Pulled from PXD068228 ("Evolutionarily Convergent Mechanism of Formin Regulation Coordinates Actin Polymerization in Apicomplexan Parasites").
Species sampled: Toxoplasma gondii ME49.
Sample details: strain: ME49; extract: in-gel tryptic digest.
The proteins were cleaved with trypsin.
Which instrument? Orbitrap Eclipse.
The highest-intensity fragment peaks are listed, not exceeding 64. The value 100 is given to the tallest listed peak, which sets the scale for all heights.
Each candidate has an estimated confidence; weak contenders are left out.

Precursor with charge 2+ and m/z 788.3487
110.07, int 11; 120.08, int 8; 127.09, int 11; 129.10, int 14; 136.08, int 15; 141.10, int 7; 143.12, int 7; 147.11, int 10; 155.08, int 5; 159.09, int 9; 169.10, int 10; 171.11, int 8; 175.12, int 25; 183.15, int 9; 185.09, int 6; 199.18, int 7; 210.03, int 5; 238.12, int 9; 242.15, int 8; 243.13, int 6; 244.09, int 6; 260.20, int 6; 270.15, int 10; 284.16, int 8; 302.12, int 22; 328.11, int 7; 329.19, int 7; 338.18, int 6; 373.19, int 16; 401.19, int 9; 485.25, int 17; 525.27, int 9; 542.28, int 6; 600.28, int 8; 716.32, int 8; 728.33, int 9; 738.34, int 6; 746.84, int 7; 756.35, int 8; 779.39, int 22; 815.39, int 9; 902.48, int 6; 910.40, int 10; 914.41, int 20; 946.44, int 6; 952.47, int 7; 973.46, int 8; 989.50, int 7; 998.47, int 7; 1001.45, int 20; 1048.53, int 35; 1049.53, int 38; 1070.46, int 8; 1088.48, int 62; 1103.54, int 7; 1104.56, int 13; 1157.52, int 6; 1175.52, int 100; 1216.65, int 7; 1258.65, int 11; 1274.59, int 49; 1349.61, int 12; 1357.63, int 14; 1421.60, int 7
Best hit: GPM[Oxidation]VSSSWQDFYR (99%)
Chemical formula: C70H98N18O22S | Precursor mass error: +0.3 ppm | Intensity explained: 55% | Cleavages seen: 11 of 12 | From protein: LITAF domain-containing protein (TGME49_246220, S8EV43) | Protein positions: 170-182 | Precursor neutral mass: 1574.683 Da | Residues whose order the peaks leave open: G1-P2
Peak labels:
110.07, int 11 [none]; 120.08, int 8 [Imm-F]; 127.09, int 11 [a(2)+]; 129.10, int 14 [none]; 136.08, int 15 [Imm-Y]; 141.10, int 7 [none]; 143.12, int 7 [none]; 147.11, int 10 [none]; 155.08, int 5 [b(2)+]; 159.09, int 9 [Imm-W]; 169.10, int 10 [none]; 171.11, int 8 [none]; 175.12, int 25 [y(1)+]; 183.15, int 9 [none]; 185.09, int 6 [none]; 199.18, int 7 [none]; 210.03, int 5 [none]; 238.12, int 9 [b(3)-CH4SO+]; 242.15, int 8 [none]; 243.13, int 6 [none]; 244.09, int 6 [QD internal]; 260.20, int 6 [none]; 270.15, int 10 [none]; 284.16, int 8 [none]; 302.12, int 22 [b(3)+]; 328.11, int 7 [none]; 329.19, int 7 [none]; 338.18, int 6 [y(2)+]; 373.19, int 16 [a(4)+]; 401.19, int 9 [b(4)+]; 485.25, int 17 [y(3)+]; 525.27, int 9 [none]; 542.28, int 6 [none]; 600.28, int 8 [y(4)+]; 716.32, int 8 [none]; 728.33, int 9 [y(5)+]; 738.34, int 6 [none]; 746.84, int 7 [none]; 756.35, int 8 [parent-CH4SO++]; 779.39, int 22 [none]; 815.39, int 9 [none]; 902.48, int 6 [none]; 910.40, int 10 [none]; 914.41, int 20 [y(6)+]; 946.44, int 6 [none]; 952.47, int 7 [none]; 973.46, int 8 [none]; 989.50, int 7 [none]; 998.47, int 7 [none]; 1001.45, int 20 [y(7)+]; 1048.53, int 35 [none]; 1049.53, int 38 [none]; 1070.46, int 8 [y(8)-H2O+]; 1088.48, int 62 [y(8)+]; 1103.54, int 7 [none]; 1104.56, int 13 [none]; 1157.52, int 6 [y(9)-H2O+]; 1175.52, int 100 [y(9)+]; 1216.65, int 7 [none]; 1258.65, int 11 [none]; 1274.59, int 49 [y(10)+]; 1349.61, int 12 [none]; 1357.63, int 14 [y(11)-CH4SO+]; 1421.60, int 7 [y(11)+]